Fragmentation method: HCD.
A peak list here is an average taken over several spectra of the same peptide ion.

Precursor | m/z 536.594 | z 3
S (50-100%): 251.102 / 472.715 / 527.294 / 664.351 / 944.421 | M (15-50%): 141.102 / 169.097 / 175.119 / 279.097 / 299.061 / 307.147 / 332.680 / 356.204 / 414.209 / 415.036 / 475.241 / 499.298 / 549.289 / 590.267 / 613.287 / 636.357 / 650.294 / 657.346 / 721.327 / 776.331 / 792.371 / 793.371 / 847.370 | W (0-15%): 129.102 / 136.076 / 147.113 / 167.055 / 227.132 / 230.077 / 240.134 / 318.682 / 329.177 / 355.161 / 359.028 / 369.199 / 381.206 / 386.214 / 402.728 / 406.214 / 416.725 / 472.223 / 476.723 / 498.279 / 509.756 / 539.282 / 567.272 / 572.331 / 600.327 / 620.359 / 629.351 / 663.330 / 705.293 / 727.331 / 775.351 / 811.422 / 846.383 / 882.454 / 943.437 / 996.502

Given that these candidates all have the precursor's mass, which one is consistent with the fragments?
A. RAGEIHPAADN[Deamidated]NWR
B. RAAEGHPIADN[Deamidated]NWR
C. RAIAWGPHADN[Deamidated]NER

The answer is RAGEIHPAADN[Deamidated]NWR, option A.

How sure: near certain
Assignments: [(141.102, "int. PA-CO"), (169.097, "int. PA"), (175.119, "y1"), (230.077, "int. N[Deamidated]N"), (240.134, "int. PAA"), (332.680, "b6++"), (355.161, "int. PAAD"), (381.206, "b7++"), (386.214, "a4"), (414.209, "b4"), (416.725, "b8++"), (472.715, "y8++"), (475.241, "y3"), (499.298, "a5"), (509.756, "b10++"), (527.294, "b5"), (567.272, "b11++"), (590.267, "y4"), (636.357, "a6"), (664.351, "b6"), (705.293, "y5"), (776.331, "y6"), (847.370, "y7"), (944.421, "y8")]